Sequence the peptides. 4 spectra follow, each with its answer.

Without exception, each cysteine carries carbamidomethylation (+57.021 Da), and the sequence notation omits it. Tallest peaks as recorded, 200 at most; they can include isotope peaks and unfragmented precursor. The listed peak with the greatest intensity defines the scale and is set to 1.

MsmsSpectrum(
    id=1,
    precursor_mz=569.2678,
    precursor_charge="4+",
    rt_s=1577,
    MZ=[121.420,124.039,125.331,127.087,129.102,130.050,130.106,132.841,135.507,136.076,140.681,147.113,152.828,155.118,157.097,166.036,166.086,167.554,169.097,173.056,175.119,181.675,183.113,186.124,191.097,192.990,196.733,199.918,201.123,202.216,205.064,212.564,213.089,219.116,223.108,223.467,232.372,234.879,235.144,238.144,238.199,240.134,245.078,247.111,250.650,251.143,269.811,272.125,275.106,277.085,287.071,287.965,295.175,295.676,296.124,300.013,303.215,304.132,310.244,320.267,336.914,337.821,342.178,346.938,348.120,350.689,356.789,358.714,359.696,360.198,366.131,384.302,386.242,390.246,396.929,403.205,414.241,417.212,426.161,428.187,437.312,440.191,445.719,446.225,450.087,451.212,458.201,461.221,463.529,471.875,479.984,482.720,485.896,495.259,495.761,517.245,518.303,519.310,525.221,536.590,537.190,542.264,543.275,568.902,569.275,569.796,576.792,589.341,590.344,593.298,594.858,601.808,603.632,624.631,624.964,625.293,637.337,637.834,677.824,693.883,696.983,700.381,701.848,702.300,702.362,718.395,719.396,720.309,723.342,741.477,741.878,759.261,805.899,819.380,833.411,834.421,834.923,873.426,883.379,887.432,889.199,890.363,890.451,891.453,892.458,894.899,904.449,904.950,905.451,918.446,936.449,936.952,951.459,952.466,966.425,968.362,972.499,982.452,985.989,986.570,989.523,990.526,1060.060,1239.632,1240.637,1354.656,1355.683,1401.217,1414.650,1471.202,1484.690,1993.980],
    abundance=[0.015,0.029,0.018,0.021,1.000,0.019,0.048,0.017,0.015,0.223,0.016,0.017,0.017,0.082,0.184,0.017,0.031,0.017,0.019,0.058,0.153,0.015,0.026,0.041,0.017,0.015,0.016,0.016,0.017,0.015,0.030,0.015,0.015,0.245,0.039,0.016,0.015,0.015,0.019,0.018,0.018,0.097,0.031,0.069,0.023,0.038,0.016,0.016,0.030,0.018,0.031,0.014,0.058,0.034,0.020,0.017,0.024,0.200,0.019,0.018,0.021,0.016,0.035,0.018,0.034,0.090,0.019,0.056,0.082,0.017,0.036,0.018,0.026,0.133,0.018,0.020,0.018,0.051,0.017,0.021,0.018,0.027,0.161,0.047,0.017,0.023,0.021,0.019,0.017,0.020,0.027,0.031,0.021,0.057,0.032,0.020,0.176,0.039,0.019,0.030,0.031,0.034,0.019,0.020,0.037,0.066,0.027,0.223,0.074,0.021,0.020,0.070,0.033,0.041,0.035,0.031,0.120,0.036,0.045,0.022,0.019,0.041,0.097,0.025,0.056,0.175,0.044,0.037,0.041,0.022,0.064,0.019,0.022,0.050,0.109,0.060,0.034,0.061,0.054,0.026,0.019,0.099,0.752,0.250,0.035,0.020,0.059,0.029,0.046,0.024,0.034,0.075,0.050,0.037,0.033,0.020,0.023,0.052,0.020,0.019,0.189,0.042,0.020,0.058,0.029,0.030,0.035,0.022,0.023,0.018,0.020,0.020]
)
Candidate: VM(+15.99)VGMGQKDCYVGDEAQSKR, probability 90%
Modified residues: oxidation on M2
Residues the ladder does not order: V1-M2, V3-G4, M5-C10
Fragment matches: 136.076: Imm-Y | 175.119: y1 | 183.113: b2-CH4SO | 219.116: a2 | 240.134: y6 3+ | 247.111: b2 | 250.650: y4-H2O 2+ | 251.143: y4-NH3 2+ | 272.125: int(VGD) | 295.175: y5 2+ | 295.676: y5 2+ M+1 | 303.215: y2 | 304.132: int(M(+15.99)VG) | 350.689: y6-H2O 2+ | 359.696: y6 2+ | 360.198: y6 2+ M+1 | 390.246: y3 | 403.205: b4 | 417.212: y7 2+ | 445.719: y8 2+ | 446.225: y8 2+ M+1 | 495.259: y9 2+ | 495.761: y9 2+ M+1 | 518.303: y4 | 519.310: y4 M+1 | 576.792: y10 2+ | 589.341: y5 | 590.344: y5 M+1 | 624.631: y16 3+ | 624.964: y16 3+ M+1 | 625.293: y16 3+ M+2 | 700.381: y6-H2O | 702.300: b7-NH3 | 718.395: y6 | 719.396: y6 M+1 | 833.411: y7 | 834.421: y7 M+1 | 890.451: y8 | 891.453: y8 M+1 | 892.458: y8 M+2

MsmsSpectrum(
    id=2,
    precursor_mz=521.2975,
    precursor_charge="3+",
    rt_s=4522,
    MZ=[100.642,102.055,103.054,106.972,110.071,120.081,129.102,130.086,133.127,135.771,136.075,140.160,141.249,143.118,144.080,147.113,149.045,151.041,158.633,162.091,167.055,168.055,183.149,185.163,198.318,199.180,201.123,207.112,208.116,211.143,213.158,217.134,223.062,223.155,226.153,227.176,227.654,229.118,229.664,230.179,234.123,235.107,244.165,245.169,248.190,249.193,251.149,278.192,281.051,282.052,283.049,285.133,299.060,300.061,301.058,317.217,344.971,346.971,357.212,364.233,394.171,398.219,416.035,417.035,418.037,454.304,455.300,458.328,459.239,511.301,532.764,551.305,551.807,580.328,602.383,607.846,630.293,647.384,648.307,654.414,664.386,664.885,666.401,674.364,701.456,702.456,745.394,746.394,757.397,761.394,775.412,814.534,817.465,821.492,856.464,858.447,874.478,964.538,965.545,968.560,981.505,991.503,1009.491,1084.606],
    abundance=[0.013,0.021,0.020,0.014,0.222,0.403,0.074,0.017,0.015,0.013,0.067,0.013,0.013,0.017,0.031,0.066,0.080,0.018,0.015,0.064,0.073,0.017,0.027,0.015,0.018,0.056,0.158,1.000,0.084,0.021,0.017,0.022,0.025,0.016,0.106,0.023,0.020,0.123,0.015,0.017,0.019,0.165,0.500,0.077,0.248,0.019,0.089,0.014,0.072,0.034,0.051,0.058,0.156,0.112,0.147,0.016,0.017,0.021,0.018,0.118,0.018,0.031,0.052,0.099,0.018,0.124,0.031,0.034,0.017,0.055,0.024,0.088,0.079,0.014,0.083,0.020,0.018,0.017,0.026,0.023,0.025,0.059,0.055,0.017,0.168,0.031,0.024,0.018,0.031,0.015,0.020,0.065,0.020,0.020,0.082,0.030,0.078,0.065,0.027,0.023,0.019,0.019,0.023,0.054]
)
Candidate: SFLLHFYTVPIPK, probability 99%
Modified residues: none
Residues the ladder does not order: S1-F2, P10-I11
Fragment matches: 110.071: Imm-H | 120.081: Imm-F | 129.102: y1-H2O | 130.086: y1-NH3 | 136.075: Imm-Y | 147.113: y1 | 183.149: int(PI-CO) | 199.180: int(LL-CO) | 201.123: int(TV) | 207.112: a2 | 208.116: a2 M+1 | 211.143: int(PI) | 223.155: int(LH-CO) | 226.153: y2-H2O | 227.176: int(LL) | 227.654: y4 2+ | 235.107: b2 | 244.165: y2 | 245.169: y2 M+1 | 251.149: int(LH) | 285.133: int(HF) | 364.233: int(LLH) | 398.219: int(LHF) | 454.304: y4 | 511.301: int(FLLH) | 551.305: y9 2+ | 551.807: y9 2+ M+1 | 580.328: b5-H2O | 607.846: y10 2+ | 654.414: y6 | 664.386: y11 2+ | 745.394: b6 | 746.394: b6 M+1 | 817.465: y7 | 964.538: y8 | 965.545: y8 M+1 | 991.503: b8-H2O | 1009.491: b8

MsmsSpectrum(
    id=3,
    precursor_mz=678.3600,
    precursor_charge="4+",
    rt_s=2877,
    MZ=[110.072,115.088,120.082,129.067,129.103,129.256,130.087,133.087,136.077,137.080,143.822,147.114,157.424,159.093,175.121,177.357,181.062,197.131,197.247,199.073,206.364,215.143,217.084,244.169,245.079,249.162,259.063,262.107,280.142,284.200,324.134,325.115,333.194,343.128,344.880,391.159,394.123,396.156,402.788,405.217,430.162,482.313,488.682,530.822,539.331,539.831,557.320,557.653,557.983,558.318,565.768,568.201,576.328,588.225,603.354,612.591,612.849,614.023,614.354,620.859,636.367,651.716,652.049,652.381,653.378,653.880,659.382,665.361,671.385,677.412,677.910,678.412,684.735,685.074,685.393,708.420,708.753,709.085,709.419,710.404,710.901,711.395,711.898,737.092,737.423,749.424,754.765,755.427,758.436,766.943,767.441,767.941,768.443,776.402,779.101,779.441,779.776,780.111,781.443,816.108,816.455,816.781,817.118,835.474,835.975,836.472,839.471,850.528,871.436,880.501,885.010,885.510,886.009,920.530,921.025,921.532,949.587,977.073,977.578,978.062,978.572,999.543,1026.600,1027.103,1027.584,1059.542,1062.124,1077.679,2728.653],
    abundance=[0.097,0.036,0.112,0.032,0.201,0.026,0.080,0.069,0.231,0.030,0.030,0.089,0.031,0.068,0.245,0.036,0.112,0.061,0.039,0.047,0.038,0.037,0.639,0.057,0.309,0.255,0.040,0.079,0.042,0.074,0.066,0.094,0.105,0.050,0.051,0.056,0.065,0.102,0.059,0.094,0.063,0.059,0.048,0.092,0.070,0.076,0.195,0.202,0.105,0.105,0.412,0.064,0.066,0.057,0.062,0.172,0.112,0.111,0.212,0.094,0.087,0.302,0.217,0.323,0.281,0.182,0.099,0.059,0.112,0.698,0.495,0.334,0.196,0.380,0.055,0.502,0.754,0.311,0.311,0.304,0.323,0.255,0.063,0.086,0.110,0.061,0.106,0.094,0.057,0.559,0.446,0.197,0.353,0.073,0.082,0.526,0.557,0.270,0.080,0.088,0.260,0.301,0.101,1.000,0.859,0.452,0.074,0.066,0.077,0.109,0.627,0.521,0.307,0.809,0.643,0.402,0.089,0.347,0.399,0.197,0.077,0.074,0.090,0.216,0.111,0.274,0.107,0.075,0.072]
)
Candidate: (+42.01)-EQGACAVLAVHLNTLLGERPVQHR, probability 90%
Modified residues: acetylation on the N-terminus
Residues the ladder does not order: E1-C5, N13-R19, P20-H23
Fragment matches: 110.072: Imm-H | 175.121: y1 | 284.200: int(AVL) | 557.320: y14 3+ | 557.653: y14 3+ M+1 | 557.983: y14 3+ M+2 | 558.318: y14 3+ M+3 | 614.023: y16 3+ | 614.354: y16 3+ M+1 | 636.367: y5 | 651.716: y17 3+ | 652.049: y17 3+ M+1 | 652.381: y17 3+ M+2 | 684.735: y18 3+ | 685.074: y18 3+ M+1 | 708.420: y19 3+ | 708.753: y19 3+ M+1 | 709.085: y19 3+ M+2 | 709.419: y19 3+ M+3 | 710.404: y12 2+ | 710.901: y12 2+ M+1 | 758.436: y13-NH3 2+ | 766.943: y13 2+ | 767.441: y13 2+ M+1 | 767.941: y13 2+ M+2 | 768.443: y13 2+ M+3 | 835.474: y14 2+ | 835.975: y14 2+ M+1 | 836.472: y14 2+ M+2 | 885.010: y15 2+ | 885.510: y15 2+ M+1 | 886.009: y15 2+ M+2 | 920.530: y16 2+ | 921.025: y16 2+ M+1 | 921.532: y16 2+ M+2 | 977.073: y17 2+ | 977.578: y17 2+ M+1 | 1026.600: y18 2+ | 1027.103: y18 2+ M+1 | 1062.124: y19 2+

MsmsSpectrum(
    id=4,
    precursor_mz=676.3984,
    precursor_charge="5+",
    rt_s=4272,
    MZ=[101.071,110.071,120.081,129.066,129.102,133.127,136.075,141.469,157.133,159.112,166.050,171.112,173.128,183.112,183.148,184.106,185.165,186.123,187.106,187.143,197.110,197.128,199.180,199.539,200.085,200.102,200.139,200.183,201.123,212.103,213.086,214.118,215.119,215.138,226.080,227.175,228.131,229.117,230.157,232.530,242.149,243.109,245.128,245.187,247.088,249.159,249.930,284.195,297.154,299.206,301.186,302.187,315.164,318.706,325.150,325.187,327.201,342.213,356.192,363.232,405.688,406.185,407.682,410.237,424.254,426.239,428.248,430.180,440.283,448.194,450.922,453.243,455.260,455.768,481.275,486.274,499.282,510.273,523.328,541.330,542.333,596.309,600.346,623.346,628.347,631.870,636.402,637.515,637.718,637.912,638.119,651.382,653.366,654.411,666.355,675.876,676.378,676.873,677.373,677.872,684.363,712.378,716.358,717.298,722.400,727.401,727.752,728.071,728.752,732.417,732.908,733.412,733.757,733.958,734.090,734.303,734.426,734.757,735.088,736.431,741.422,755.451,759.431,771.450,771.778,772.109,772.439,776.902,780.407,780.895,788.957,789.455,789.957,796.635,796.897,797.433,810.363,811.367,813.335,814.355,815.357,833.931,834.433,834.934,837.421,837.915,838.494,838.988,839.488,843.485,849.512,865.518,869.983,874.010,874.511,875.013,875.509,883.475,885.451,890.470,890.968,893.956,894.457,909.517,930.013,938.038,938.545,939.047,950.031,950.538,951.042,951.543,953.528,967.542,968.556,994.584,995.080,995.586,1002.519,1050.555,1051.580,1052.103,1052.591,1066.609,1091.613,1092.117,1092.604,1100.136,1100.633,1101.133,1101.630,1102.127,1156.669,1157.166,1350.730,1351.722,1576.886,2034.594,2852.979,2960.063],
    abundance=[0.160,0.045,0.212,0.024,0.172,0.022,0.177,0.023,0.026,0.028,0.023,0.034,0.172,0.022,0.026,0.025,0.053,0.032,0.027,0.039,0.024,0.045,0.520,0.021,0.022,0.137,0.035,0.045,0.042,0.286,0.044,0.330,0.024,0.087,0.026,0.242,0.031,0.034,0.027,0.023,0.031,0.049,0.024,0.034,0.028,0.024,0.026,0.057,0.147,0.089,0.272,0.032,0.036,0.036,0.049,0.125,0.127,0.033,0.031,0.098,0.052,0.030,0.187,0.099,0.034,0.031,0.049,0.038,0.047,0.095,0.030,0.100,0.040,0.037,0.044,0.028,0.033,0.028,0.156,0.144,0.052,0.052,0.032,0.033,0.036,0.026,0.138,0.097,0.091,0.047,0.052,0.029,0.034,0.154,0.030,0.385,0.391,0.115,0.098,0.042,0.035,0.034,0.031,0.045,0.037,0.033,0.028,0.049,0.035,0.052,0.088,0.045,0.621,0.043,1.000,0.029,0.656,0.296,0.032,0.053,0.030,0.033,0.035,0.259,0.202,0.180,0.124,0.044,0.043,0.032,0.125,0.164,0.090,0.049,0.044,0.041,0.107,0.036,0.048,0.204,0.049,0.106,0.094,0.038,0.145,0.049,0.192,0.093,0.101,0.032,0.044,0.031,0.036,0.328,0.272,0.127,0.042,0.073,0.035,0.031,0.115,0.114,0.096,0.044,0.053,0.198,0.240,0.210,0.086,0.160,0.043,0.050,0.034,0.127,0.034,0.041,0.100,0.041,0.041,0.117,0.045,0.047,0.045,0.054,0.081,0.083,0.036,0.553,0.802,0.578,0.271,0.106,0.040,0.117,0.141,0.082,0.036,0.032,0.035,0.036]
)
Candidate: LLGGVTIAQGGVLPNIQAVLLPKKTESHKPGKN, probability 90%
Modified residues: none
Residues the ladder does not order: G4-V5, A8-G11, P14-N15, P22-N33
Fragment matches: 101.071: Imm-Q | 110.071: Imm-H | 199.180: a2 | 214.118: int(GGV) | 215.119: int(GGV) M+1 | 227.175: b2 | 228.131: int(LGG) | 243.109: int(QGG) | 284.195: b3 | 315.164: int(GGVT) | 325.187: int(LPN) | 327.201: int(LGGV) | 356.192: int(NIQ) | 424.254: int(VLPN) | 440.283: b5 | 450.922: y12 3+ | 453.243: int(PNIQ) | 523.328: b6-H2O | 541.330: b6 | 542.333: b6 M+1 | 623.346: int(PNIQAV) | 636.402: b7-H2O | 654.411: b7 | 732.417: y13 2+ | 733.757: y20 3+ | 734.090: y20 3+ M+1 | 734.426: y20 3+ M+2 | 734.757: y20 3+ M+3 | 771.450: y21 3+ | 771.778: y21 3+ M+1 | 772.109: y21 3+ M+2 | 772.439: y21 3+ M+3 | 788.957: y14 2+ | 789.455: y14 2+ M+1 | 789.957: y14 2+ M+2 | 838.494: y15 2+ | 838.988: y15 2+ M+1 | 839.488: y15 2+ M+2 | 874.010: y16 2+ | 874.511: y16 2+ M+1 | 875.013: y16 2+ M+2 | 875.509: y16 2+ M+3 | 938.038: y17 2+ | 938.545: y17 2+ M+1 | 939.047: y17 2+ M+2 | 950.538: b11-NH3 | 951.543: b11-NH3 M+1 | 967.542: b11 | 994.584: y18 2+ | 1066.609: b12 | 1091.613: y20-NH3 2+ | 1092.117: y20-NH3 2+ M+1 | 1100.136: y20 2+ | 1100.633: y20 2+ M+1 | 1101.133: y20 2+ M+2 | 1101.630: y20 2+ M+3 | 1156.669: y21 2+ | 1350.730: y12 | 1351.722: y12 M+1 | 1576.886: y14

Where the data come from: Sample from Homo sapiens. Peptide fragmentation: HCD.